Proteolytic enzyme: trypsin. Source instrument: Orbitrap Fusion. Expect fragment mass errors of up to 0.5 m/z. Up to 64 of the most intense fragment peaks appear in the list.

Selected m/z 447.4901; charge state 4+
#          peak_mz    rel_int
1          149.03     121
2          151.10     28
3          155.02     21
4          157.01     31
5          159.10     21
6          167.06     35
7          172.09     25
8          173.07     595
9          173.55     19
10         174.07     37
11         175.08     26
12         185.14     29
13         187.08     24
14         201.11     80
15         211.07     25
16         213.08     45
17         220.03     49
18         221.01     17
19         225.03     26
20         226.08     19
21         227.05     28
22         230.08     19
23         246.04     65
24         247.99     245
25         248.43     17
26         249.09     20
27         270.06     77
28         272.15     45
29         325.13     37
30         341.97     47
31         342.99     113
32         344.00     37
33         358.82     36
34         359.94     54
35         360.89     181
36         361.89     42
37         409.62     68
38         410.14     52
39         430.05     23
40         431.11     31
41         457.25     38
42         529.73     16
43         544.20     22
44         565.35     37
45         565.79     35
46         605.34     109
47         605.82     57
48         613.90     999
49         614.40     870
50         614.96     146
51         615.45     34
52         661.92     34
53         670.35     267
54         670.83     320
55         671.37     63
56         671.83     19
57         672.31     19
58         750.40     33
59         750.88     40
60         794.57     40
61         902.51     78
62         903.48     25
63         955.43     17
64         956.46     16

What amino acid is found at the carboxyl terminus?
Residue: arginine (R).

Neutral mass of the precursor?
1785.931 Da, where the mass equals 4 times (m/z − 1.00728).

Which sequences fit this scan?
TVSC(+57.02)LPARPFNSGKPR
ID confidence: 99%

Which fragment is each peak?
mz,ion
173.07,a2
201.11,b2
272.15,y2
457.25,y4
613.90,y11^2
670.83,y12^2
750.40,y13^2
902.51,y8
903.48,y8 13C

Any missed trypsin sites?
Zero.

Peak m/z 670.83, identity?
mz=670.83; ion=y12^2; description=the last 12 residues (LPARPFNSGKPR), charge 2+

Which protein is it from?
UBP1-associated proteins 1B (UBA1B, Q9SHZ5), residues 232 to 247 (not unique: other genes encoding it, 2).